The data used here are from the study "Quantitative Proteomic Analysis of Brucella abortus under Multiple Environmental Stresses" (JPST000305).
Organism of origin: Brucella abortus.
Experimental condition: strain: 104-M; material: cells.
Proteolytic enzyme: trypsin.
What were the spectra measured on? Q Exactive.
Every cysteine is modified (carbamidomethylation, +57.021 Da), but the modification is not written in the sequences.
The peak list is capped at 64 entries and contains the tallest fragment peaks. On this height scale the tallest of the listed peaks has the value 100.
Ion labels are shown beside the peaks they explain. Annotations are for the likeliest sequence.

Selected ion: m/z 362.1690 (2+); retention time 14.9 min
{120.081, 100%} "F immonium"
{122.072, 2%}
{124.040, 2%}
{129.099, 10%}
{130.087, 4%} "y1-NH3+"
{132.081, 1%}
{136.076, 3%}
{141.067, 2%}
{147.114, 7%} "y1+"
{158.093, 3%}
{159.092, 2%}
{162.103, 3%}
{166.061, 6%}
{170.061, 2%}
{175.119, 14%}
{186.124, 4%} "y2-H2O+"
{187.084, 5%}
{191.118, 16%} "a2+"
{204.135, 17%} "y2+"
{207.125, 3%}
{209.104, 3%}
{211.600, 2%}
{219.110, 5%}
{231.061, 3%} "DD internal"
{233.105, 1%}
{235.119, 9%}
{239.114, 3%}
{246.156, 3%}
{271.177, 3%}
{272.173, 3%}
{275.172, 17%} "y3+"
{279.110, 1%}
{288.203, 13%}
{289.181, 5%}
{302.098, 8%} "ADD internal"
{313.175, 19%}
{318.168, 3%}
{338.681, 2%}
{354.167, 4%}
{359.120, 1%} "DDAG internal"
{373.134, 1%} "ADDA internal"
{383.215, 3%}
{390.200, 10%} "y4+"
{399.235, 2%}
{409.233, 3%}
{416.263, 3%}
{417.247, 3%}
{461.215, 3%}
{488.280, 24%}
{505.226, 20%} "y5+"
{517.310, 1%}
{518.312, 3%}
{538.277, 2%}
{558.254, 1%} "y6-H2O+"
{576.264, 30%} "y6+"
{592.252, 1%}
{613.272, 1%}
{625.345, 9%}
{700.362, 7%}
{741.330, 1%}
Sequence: FADDAGK (99%)
Modifications: none
Chemical formula: C31H46N8O12
Mass error: -0.1 ppm
Intensity explained: 54%
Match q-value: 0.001
Protein: site-specific DNA-methyltransferase (adenine-specific) (hsdM, Q578W4)
Position in protein: 167-173
Species: Brucella abortus
Observed mass: 722.323 Da
Stretches of unproven order: none